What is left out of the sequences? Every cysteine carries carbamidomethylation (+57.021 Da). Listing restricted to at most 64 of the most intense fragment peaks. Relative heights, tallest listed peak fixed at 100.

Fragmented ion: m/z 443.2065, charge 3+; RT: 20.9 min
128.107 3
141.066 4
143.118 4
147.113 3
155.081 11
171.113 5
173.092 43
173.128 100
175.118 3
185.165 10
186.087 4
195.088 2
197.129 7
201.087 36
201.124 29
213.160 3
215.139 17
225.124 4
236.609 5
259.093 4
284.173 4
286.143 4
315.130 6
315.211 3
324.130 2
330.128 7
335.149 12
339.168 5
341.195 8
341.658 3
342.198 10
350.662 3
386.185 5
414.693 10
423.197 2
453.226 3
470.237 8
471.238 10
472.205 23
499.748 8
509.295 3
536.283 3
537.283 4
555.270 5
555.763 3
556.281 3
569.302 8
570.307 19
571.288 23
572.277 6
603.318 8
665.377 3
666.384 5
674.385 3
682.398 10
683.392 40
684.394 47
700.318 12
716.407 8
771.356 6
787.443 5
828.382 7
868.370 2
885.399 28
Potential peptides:
  AEELGGAEVHCR, probability 0.99
Modified residues: only the fixed ones; Molecular formula: C53H86N18O20S; Calculated mass: 1326.5986 Da; Error: -0.7 ppm; Backbone bonds with an ion: 10 of 11; Species: Legionella pneumophila; Precursor neutral mass: 1326.598 Da; Cleavage: one end was not made by the enzyme
Annotated peaks: 173.092 a2, 175.118 y1, 186.087 internal GGA, 201.087 b2, 236.609 y3++, 286.143 y4++, 315.130 internal GGAE, 330.128 b3, 335.149 y2, 341.658 y5-H2O++, 350.662 y5++, 386.185 y6++, 414.693 y7++, 472.205 y3, 499.748 y9++, 555.270 y10-H2O++, 555.763 y10-NH3++, 700.318 y5, 771.356 y6, 828.382 y7, 868.370 y8-NH3, 885.399 y8

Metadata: The study's record names Legionella pneumophila subsp. pneumophila and Legionella pneumophila subsp. pneumophila str. Philadelphia 1. Conditions of this sample: strain: Philadelphia 1 (ATCC 33152); extract: StrepXT affinity purification, SDS-PAGE gel band. Enzymatic digestion was performed using trypsin. The instrument in this experiment was Orbitrap Exploris 240.